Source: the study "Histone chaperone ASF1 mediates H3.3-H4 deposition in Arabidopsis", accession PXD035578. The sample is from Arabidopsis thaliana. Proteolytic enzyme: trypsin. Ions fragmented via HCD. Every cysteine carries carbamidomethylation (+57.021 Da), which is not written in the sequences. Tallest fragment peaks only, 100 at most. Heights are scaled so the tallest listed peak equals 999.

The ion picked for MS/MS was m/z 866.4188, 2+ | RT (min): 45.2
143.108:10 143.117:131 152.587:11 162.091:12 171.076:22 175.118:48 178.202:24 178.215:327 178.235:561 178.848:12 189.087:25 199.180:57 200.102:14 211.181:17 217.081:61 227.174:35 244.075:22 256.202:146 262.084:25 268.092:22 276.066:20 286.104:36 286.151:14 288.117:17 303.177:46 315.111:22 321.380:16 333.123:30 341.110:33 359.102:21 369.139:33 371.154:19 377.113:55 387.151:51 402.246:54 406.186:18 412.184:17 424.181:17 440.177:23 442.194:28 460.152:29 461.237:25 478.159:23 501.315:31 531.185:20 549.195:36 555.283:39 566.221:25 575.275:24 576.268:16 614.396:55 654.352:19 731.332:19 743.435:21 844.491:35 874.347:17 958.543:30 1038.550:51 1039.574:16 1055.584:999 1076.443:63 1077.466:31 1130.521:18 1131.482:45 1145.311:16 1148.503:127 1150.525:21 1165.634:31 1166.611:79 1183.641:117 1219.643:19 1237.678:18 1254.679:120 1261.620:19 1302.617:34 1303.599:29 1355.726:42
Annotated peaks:
- 175.118: y1 +R
- 303.177: y2 +Q
- 402.246: y3 +V
- 501.315: y4 +V
- 614.396: y5 +L
- 743.435: y6 +E
- 844.491: y7 +T
- 1055.584: y9 +PN
- 1183.641: y10 +Q
- 1254.679: y11 +A
- 1355.726: y12 +T
- 217.081: b2 +TD
- 377.113: b3 +C
- 478.159: b4 +T
- 549.195: b5 +A
- 286.151: y2-17
- 1038.550: y9-17
- 1165.634: y10-18
- 1166.611: y10-17
- 359.102: b3-18
- 460.152: b4-18
- 531.185: b5-18
- 189.087: a2
- 200.102: int AQ
- 244.075: int CT-18
- 262.084: int CT
- 276.066: int DC
- 315.111: int CTA-18
- 333.123: int CTA
- 442.194: int PNTE
Best hit: TDCTAQPNTELVVQR
Reliability: 99%
PTMs: only the fixed ones | Molecular formula: C70H118N22O27S | Calculated mass: 1730.8257 Da | Explained intensity: 48% | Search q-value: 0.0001 | Precursor neutral mass: 1730.823 Da